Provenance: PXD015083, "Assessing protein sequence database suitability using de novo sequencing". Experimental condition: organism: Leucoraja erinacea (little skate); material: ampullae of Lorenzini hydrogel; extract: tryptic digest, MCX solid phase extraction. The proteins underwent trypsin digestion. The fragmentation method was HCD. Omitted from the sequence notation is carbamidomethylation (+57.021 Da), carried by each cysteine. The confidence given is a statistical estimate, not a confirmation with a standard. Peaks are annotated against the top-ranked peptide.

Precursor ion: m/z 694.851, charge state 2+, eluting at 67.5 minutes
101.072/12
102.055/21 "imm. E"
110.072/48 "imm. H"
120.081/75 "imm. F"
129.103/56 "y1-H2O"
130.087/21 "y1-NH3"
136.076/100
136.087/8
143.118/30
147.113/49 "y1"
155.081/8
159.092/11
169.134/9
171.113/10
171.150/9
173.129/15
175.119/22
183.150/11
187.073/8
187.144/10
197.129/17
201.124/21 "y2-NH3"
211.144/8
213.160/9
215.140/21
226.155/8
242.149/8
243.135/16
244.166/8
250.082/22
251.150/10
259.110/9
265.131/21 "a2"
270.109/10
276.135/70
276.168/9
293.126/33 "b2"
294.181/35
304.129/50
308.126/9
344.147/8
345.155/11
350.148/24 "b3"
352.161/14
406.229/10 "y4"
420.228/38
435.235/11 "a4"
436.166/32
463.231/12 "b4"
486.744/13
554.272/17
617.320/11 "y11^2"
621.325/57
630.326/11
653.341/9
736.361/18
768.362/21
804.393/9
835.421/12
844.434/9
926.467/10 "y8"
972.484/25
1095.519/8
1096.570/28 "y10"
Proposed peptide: (+26.02)-EHGLIFMETSAK
Confidence in the match: 70%